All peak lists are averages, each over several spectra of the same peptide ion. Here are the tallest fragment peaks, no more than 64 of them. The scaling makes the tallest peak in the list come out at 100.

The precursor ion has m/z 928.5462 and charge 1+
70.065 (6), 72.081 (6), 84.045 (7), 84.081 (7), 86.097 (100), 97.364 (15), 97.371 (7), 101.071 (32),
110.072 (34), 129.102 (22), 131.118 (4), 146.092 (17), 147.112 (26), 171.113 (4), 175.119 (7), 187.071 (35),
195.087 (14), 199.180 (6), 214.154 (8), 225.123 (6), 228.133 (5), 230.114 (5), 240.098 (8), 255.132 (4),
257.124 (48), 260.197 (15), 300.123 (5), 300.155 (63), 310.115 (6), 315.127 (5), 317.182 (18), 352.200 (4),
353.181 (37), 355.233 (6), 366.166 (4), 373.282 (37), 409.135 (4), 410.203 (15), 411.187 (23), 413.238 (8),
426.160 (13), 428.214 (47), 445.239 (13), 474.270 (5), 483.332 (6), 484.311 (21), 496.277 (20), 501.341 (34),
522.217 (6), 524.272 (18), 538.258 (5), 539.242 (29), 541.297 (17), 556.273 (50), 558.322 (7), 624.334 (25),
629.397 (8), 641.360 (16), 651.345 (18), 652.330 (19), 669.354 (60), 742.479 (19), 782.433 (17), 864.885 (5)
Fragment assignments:
147.112  y1 +K
260.197  y2 +I
373.282  y3 +L
501.341  y4 +Q
629.397  y5 +Q
742.479  y6 +L
187.071  b2 +GE
300.155  b3 +L
428.214  b4 +Q
556.273  b5 +Q
669.354  b6 +L
782.433  b7 +I
129.102  y1-H2O
483.332  y4-H2O
484.311  y4-NH3
410.203  b4-H2O
411.187  b4-NH3
538.258  b5-H2O
539.242  b5-NH3
651.345  b6-H2O
652.330  b6-NH3
641.360  a6
257.124  internal QQ
355.233  internal QLI
84.045  E-H2O immonium
84.081  K-NH3 immonium
86.097  L/I immonium
101.071  Q immonium
Interpretation: GELQQLIK
Match confidence: 99%
Modifications: none | Elemental formula: C41H73N11O13 | Theoretical neutral mass: 927.5389 Da | Bond coverage: 6 of 7 | From protein: Glutaredoxin 4 (grxD, P0AC69) | Organism: Escherichia coli | Residues whose order the peaks leave open: G1-E2

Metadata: Organism of origin: Escherichia coli. Fragmentation was carried out by HCD.